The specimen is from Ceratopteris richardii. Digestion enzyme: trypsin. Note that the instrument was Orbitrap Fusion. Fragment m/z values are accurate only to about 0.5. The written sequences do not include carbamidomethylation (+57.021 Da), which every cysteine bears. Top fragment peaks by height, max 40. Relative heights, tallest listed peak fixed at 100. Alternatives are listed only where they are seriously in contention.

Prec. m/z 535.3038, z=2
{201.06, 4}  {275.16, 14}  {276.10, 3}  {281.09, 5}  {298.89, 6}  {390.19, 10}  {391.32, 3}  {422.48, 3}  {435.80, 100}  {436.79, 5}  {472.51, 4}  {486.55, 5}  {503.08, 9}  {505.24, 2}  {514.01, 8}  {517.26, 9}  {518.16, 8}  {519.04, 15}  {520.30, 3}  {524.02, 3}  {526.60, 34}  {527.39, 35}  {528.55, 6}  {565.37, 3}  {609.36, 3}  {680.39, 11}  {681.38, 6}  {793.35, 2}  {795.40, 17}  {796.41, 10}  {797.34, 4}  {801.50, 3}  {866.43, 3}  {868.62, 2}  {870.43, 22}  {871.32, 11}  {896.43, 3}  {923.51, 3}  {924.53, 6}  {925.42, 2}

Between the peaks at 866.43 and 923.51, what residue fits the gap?
Peak-to-peak difference 57.08; matches glycine (G), residue mass 57.02.

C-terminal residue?
Lysine, i.e. K.

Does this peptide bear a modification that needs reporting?
No, there is none to report.

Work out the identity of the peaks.
275.16 y3, 390.19 y4, 505.24 y5, 565.37 b5, 680.39 b6, 795.40 b7, 866.43 b8, 923.51 b9, 896.43 y9-NH3, 526.60 precursor-H2O^2, 391.32 y4 M+1, 681.38 b6 M+1, 796.41 b7 M+1

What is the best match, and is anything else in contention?
1. RLPVVDDAGK - 99%

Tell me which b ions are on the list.
b5, b6, b7, b8 and b9.